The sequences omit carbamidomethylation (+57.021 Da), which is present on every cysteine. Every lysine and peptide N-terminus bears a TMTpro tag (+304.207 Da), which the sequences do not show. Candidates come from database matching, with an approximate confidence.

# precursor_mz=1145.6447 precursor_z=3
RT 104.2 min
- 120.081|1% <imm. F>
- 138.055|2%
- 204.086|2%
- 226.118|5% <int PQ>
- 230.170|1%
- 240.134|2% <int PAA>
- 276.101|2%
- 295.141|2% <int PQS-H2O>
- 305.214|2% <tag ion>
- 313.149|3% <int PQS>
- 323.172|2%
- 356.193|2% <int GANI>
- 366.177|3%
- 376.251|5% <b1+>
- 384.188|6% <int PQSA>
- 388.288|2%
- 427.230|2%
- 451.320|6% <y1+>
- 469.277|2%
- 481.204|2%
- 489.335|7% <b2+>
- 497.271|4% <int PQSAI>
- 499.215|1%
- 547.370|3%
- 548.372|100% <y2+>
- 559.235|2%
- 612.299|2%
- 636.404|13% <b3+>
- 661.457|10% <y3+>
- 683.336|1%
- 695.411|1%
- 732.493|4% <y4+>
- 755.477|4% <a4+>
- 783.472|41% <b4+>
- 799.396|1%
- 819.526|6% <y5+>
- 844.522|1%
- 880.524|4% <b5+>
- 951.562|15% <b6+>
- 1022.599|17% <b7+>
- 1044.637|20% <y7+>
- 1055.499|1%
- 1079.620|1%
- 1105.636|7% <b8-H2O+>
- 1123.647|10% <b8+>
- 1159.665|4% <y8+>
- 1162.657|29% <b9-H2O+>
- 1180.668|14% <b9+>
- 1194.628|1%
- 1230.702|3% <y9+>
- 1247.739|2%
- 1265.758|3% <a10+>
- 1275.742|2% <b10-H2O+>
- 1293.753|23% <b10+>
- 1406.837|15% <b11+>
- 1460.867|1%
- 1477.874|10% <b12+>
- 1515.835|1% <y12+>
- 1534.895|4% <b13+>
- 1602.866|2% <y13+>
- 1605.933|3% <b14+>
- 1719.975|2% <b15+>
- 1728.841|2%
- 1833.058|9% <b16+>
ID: AIFFPAATGILAGANISGDLADPQSAIPK
Confidence: 99%
Next best: none found
Mods: only the fixed ones | Elemental formula: C145[13C]14H254N34[15N]4O45 | Monoisotopic mass: 3433.9106 Da | Error: +0.5 ppm | Explained intensity: 91% | Cleavages seen: 25 of 28 | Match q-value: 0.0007 | Order taken from the database: G18-L20, P23-Q24

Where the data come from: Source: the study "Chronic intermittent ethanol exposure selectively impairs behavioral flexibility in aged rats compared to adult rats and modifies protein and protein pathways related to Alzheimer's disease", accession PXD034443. The sample analysed here came from Rattus norvegicus. Recorded for this sample: material: hippocampus; time: young adult (8 weeks old at start); tmt mix: ethanol gavage and water gavage rats; fraction: 19. The proteins underwent trypsin digestion. The peptides were measured on Q Exactive HF.